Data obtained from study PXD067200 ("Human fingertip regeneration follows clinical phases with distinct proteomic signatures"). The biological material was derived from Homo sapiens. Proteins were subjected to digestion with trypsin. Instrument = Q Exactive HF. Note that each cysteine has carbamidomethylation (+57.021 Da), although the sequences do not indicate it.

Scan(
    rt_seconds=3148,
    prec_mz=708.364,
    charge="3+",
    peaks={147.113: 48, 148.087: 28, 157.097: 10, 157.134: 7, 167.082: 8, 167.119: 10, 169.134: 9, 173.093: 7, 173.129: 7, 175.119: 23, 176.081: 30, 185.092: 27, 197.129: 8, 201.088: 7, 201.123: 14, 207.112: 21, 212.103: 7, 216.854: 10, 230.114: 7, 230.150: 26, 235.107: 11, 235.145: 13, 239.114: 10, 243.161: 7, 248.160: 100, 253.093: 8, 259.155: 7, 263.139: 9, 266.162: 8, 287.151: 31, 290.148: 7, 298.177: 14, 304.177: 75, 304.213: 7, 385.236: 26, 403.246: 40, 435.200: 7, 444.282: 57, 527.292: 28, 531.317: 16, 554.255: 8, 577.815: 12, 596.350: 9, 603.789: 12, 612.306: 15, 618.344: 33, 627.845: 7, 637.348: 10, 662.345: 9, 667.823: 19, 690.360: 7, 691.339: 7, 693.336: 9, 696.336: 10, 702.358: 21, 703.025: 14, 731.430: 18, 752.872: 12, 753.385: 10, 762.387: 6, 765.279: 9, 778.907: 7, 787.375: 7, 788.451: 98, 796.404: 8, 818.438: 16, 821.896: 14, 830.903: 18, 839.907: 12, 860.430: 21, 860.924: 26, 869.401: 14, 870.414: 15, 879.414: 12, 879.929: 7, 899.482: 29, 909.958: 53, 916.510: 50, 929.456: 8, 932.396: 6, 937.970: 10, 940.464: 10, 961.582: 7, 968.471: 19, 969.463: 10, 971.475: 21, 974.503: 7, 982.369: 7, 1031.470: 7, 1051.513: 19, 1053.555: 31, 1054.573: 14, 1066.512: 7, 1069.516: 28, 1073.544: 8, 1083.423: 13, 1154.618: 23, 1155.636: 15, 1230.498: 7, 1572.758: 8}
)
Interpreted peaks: 147.11 -> y1 +K; 248.16 -> y2 +T; 444.28 -> y4 +PV; 531.32 -> y5 +S; 618.34 -> y6 +S; 731.43 -> y7 +L; 788.45 -> y8 +G; 916.51 -> y9 +Q; 527.29 -> y10^2 +H; 1154.62 -> y11 +T; 577.82 -> y11^2; 879.93 -> y16^2; 929.46 -> y17^2 +V; 266.16 -> b2 +HK; 969.46 -> b8; 230.15 -> y2-H2O; 899.48 -> y9-NH3; 702.36 -> precursor-H2O^3; 298.18 -> int PVT
Proposed peptides:
1. HKVYACE[Dehydrated]VTHQGLSSPVTK	highly likely
PTMs: dehydration on E7; Elemental formula: C93H147N27O28S; Theoretical neutral mass: 2122.0630 Da; Explained intensity: 35%; Bonds covered: 12 of 18; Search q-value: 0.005; Measured neutral mass: 2122.070 Da; Order not fixed by the main ion series: H1-K2, Y4-V8, P16-V17